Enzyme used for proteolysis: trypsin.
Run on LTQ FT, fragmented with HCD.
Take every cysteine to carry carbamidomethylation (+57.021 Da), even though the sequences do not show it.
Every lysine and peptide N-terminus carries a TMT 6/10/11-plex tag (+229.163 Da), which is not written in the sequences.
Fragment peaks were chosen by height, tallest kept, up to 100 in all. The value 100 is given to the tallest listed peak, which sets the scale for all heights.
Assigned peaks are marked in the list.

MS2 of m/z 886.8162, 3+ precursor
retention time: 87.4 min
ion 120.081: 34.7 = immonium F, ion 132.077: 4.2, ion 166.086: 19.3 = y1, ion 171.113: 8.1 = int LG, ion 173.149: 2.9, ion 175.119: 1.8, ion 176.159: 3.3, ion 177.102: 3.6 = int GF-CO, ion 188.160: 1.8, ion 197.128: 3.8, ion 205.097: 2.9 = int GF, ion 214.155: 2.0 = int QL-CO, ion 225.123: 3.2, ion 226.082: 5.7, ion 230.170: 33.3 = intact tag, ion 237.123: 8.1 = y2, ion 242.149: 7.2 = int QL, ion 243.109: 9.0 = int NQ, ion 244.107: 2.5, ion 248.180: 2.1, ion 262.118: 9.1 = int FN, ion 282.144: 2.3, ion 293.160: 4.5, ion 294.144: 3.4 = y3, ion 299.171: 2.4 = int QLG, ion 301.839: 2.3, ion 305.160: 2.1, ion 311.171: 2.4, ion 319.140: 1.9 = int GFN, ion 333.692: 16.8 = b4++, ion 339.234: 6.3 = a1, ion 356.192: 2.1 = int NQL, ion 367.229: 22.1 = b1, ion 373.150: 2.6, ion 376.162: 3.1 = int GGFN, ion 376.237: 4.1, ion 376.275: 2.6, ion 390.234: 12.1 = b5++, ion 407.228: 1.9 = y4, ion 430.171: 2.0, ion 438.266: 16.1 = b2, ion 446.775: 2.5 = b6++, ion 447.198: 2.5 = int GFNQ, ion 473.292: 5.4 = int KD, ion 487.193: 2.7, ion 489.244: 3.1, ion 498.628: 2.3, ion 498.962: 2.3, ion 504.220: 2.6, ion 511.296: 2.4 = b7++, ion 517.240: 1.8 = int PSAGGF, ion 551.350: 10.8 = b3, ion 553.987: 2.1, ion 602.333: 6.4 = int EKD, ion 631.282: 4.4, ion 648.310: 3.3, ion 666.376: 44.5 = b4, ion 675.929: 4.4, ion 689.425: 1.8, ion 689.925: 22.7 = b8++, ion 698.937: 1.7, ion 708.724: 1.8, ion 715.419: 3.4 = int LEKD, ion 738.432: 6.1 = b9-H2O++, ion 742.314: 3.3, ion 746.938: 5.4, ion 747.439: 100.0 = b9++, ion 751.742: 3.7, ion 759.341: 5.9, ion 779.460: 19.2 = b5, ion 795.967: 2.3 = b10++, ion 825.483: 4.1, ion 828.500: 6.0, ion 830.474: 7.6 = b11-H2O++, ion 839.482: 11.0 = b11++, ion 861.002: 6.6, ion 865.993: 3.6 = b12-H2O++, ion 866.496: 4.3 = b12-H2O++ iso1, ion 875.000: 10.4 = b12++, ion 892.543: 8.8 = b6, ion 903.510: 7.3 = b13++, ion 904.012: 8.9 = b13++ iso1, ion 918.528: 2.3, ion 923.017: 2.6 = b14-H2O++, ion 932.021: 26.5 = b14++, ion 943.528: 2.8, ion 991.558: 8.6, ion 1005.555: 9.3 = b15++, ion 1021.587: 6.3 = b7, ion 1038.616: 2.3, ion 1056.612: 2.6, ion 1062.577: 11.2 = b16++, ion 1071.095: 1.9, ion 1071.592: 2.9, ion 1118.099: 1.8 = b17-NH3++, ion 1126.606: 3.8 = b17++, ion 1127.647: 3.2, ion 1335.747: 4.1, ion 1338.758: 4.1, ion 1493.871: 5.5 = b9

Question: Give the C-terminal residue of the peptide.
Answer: F = phenylalanine.

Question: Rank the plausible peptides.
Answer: HALDLLEKDPSAGGFNQLGAF
Match probability: 99%
Next best: none

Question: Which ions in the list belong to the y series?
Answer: y1, y2, y3 and y4.

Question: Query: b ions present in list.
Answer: b1, b2, b3, b4, b5, b6, b7, b8, b9, b10, b11, b12, b13, b14, b15, b16 and b17.

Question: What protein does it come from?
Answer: Hemocyanin type 1 (A0A7R6RYX0), residues 872 to 892.

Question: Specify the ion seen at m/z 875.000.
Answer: Peak m/z 875.000 -> b12++: the first 12 residues (HALDLLEKDPSA), charge 2+.